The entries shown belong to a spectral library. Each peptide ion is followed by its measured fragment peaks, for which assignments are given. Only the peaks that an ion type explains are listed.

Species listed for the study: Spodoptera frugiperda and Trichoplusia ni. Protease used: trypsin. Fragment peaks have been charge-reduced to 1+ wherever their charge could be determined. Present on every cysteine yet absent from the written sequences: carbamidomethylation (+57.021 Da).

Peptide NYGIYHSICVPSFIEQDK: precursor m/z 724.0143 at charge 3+
- (110.071 433) [imm. H]
- (120.081 389) [imm. F]
- (129.102 208) [y1-18]
- (130.086 103) [y1-17]
- (133.043 161) [imm. C(cam)]
- (136.076 999) [imm. Y]
- (147.113 205) [y1]
- (157.097 94) [internal PS-28]
- (185.092 112) [internal PS]
- (201.123 106) [internal SI]
- (244.093 101) [internal QD]
- (250.119 617) [a2]
- (262.140 93) [y2]
- (278.114 161) [b2]
- (332.161 147) [internal PSF]
- (335.135 85) [b3]
- (373.170 81) [y3-17]
- (390.198 124) [y3]
- (501.232 112) [y4-18]
- (519.239 170) [y4]
- (632.324 93) [y5]
- (779.392 172) [y6]
- (817.362 87) [b7-18]
- (866.423 213) [y7]
- (963.476 668) [y8]
- (1108.486 79) [b9]
Estimated confidence: high, 99%

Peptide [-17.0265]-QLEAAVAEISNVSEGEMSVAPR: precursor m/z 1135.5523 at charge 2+
- (171.112 24) [internal AV]
- (175.119 154) [y1]
- (197.129 23) [a2]
- (201.087 116) [internal EA]
- (225.123 74) [b2]
- (242.149 16) [internal AAV]
- (255.145 52) [y2-17]
- (272.125 18) [internal EAA]
- (272.172 323) [y2]
- (300.156 19) [internal VAE]
- (343.208 616) [y3]
- (354.166 224) [b3]
- (371.194 25) [internal EAAV]
- (397.207 18) [a4]
- (407.192 20) [b4-18]
- (414.233 15) [internal ISNV]
- (425.203 824) [b4]
- (442.277 45) [y4]
- (468.245 14) [a5]
- (478.229 40) [b5-18]
- (496.240 999) [b5]
- (529.309 152) [y5]
- (567.311 23) [a6]
- (595.308 578) [b6]
- (660.350 118) [y6]
- (666.347 253) [b7]
- (789.392 17) [y7]
- (795.391 120) [b8]
- (846.410 141) [y8]
- (908.474 17) [b9]
- (975.456 50) [y9]
- (1062.487 385) [y10]
- (1161.554 114) [y11]
- (1208.621 108) [b12]
- (1275.603 117) [y12]
- (1345.616 36) [y13-17]
- (1362.630 549) [y13]
- (1475.716 122) [y14]
- (1675.798 269) [y16]
Estimated confidence: high, 99%

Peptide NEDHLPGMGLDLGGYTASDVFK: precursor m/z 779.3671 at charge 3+
- (110.072 562) [imm. H]
- (120.081 817) [imm. F]
- (129.102 353) [y1-18]
- (130.086 157) [y1-17]
- (136.076 741) [imm. Y]
- (147.113 380) [y1]
- (197.129 122) [y3^2+]
- (228.134 105) [internal LGG]
- (286.140 261) [internal GLD]
- (294.181 303) [y2]
- (302.152 185) [internal MGL]
- (393.249 137) [y3]
- (496.178 320) [b4]
- (571.255 320) [internal PGMGLD]
- (581.264 422) [a5]
- (609.260 999) [b5]
- (666.349 180) [y6]
- (767.392 416) [y7]
- (894.377 200) [b8]
- (930.456 154) [y8]
- (951.396 375) [b9]
- (987.473 320) [y9]
- (1044.498 722) [y10]
- (1179.514 357) [b11]
Estimated confidence: high, 99%

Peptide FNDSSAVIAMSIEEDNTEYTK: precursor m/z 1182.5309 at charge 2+
- (120.081 875) [imm. F]
- (129.102 183) [y1-18]
- (130.087 121) [y1-17]
- (136.076 108) [imm. Y]
- (147.113 229) [y1]
- (216.098 109) [internal NT]
- (228.098 212) [internal SSA-18]
- (230.077 313) [internal ND]
- (246.109 197) [internal SSA]
- (248.161 353) [y2]
- (258.145 123) [internal SAV]
- (262.119 448) [b2]
- (299.099 107) [internal NDS-18]
- (317.110 207) [internal NDS]
- (345.178 231) [internal SSAV]
- (360.118 114) [b3-17]
- (361.135 173) [internal DSSA]
- (377.146 559) [b3]
- (411.224 507) [y3]
- (447.150 151) [b4-17]
- (464.178 199) [b4]
- (540.269 286) [y4]
- (604.237 167) [b6-18]
- (605.221 347) [b6-17]
- (622.247 256) [b6]
- (703.304 127) [b7-18]
- (704.288 332) [b7-17]
- (721.316 244) [b7]
- (755.358 573) [y6]
- (870.382 477) [y7]
- (999.430 364) [y8]
- (1110.459 116) [y9-18]
- (1128.468 535) [y9]
- (1241.552 291) [y10]
- (1328.587 840) [y11]
- (1459.623 607) [y12]
- (1512.655 155) [y13-18]
- (1530.660 999) [y13]
- (1643.748 738) [y14]
Estimated confidence: high, 99%

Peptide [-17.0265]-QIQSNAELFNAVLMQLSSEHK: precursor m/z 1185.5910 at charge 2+
- (110.071 89) [imm. H]
- (120.081 47) [imm. F]
- (129.102 50) [y1-18]
- (147.113 24) [y1]
- (186.087 52) [internal NA]
- (197.129 100) [a2]
- (201.087 25) [internal AE]
- (202.082 41) [internal SN]
- (225.124 108) [b2]
- (242.151 26) [internal IQ]
- (262.118 23) [internal FN]
- (266.161 84) [y2-18]
- (267.109 26) [internal EH]
- (273.119 73) [internal SNA]
- (284.172 158) [y2]
- (312.130 43) [internal QSN-18]
- (315.129 26) [internal NAE]
- (330.139 24) [internal QSN]
- (353.182 839) [b3]
- (395.201 56) [y3-18]
- (402.162 57) [internal SNAE]
- (422.202 117) [b4-18]
- (440.215 113) [b4]
- (441.172 27) [internal SSEH]
- (446.239 27) [internal LFNA]
- (500.244 90) [y4]
- (536.248 123) [b5-18]
- (537.239 50) [b5-17]
- (554.255 153) [b5]
- (587.277 206) [y5]
- (607.286 26) [b6-18]
- (608.271 68) [b6-17]
- (625.293 999) [b6]
- (700.359 171) [y6]
- (737.307 141) [b7-17]
- (754.334 187) [b7]
- (810.411 23) [y7-18]
- (811.392 100) [y7-17]
- (828.425 119) [y7]
- (867.414 55) [b8]
- (959.460 241) [y8]
- (1054.533 70) [y9-18]
- (1072.544 389) [y9]
- (1171.611 192) [y10]
- (1199.571 140) [b11]
- (1242.655 148) [y11]
- (1356.698 140) [y12]
- (1503.757 303) [y13]
- (1616.858 63) [y14]
- (1728.865 23) [y15-17]
- (1745.884 39) [y15]
Estimated confidence: high, 99%

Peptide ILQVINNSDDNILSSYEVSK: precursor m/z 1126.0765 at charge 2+
- (129.102 81) [y1-18]
- (130.086 37) [y1-17]
- (136.076 82) [imm. Y]
- (147.113 80) [y1]
- (185.165 48) [internal VI-28]
- (199.181 248) [a2]
- (200.139 185) [internal QV-28]
- (213.160 60) [internal VI]
- (216.134 49) [y2-18]
- (227.175 292) [b2]
- (228.134 240) [internal QV]
- (234.145 251) [y2]
- (242.150 205) [internal LQ]
- (251.103 42) [internal SY]
- (293.113 52) [internal YE]
- (333.213 155) [y3]
- (341.218 284) [internal LQV]
- (355.234 999) [b3]
- (380.145 42) [internal SYE]
- (426.308 108) [a4]
- (444.246 42) [y4-18]
- (454.303 331) [b4]
- (462.256 121) [y4]
- (467.178 62) [internal SSYE]
- (625.318 129) [y5]
- (712.352 190) [y6]
- (799.383 363) [y7]
- (912.468 256) [y8]
- (1139.596 92) [y10]
- (1254.616 71) [y11]
- (1369.652 61) [y12]
- (1456.676 50) [y13]
- (1570.728 85) [y14]
- (1667.742 55) [y15-17]
- (1684.765 136) [y15]
- (1797.855 75) [y16]
Estimated confidence: high, 99%